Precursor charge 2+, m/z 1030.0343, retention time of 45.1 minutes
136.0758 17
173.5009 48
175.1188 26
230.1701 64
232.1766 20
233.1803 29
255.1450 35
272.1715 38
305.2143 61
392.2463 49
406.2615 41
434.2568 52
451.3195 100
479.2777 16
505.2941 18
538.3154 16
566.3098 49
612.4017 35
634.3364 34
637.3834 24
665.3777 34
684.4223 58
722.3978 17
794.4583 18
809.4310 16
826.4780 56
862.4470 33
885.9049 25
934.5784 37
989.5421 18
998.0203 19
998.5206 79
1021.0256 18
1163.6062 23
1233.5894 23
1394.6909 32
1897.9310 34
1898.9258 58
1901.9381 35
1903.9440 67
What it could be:
#1 [+304.2071]-SSSVGSSSSYPISSAVPR: secure, 99%
Modified residues: a TMTpro tag on the N-terminus
Chemical formula: C81[13C]7H144N22[15N]2O32
Precursor mass error: -0.7 ppm
Protein: Plectin (Plec, P30427)
Protein's organism: Rattus norvegicus
Measured neutral mass: 2058.054 Da
Assigned peaks: 136.0758 (imm. Y); 175.1188 (y1); 255.1450 (y2-NH3); 272.1715 (y2); 305.2143 (tag ion); 392.2463 (b1); 479.2777 (b2); 538.3154 (a3); 566.3098 (b3); 637.3834 (a4); 665.3777 (b4); 722.3978 (b5); 809.4310 (b6); 826.4780 (y8); 989.5421 (y9); 1021.0256 (parent-H2O²⁺); 1163.6062 (y11); 1233.5894 (b10); 1394.6909 (y14)

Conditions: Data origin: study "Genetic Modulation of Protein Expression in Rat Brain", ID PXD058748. Source species: Rattus norvegicus. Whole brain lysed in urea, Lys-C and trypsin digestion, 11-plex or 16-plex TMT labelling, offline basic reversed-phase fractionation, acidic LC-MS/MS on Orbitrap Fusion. Experimental condition: material: whole brain. The peptides result from digestion with trypsin. Instrument and fragmentation method: Orbitrap Fusion, HCD.